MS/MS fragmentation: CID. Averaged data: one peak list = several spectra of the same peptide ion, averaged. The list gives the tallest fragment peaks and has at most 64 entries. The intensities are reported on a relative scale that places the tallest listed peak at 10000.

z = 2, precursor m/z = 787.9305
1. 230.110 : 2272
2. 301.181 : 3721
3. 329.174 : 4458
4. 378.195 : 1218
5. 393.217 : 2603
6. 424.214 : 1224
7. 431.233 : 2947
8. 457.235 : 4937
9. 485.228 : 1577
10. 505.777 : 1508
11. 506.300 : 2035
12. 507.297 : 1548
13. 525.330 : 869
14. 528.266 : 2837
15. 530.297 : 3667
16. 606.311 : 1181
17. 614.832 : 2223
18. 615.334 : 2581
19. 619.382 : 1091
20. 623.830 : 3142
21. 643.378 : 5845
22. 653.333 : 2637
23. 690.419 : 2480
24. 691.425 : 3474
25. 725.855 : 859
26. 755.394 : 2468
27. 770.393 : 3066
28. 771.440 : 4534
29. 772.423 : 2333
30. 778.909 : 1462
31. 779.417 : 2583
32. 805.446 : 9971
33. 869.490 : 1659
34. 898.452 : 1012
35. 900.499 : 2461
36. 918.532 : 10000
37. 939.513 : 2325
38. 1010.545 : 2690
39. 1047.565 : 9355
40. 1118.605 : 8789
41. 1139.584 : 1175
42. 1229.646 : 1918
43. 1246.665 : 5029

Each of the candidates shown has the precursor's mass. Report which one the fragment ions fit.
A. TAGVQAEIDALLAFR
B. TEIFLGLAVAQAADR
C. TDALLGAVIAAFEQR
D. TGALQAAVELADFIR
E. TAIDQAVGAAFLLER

Answer: A (TAGVQAEIDALLAFR). b and y ions that find a matching peak: 15 for A, 0 for B, 0 for C, 1 for D and 1 for E.

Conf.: very strong, 99%
Interpreted peaks:
  230.110 b3
  301.181 a4
  329.174 b4
  393.217 y3
  457.235 b5
  506.300 y4
  528.266 b6
  614.832 y11-18^2
  615.334 y11-18^2 13C
  619.382 y5
  623.830 y11^2
  690.419 y6
  770.393 b8
  778.909 prec-18^2
  779.417 prec-17^2
  805.446 y7
  918.532 y8
  1047.565 y9
  1118.605 y10
  1229.646 y11-17
  1246.665 y11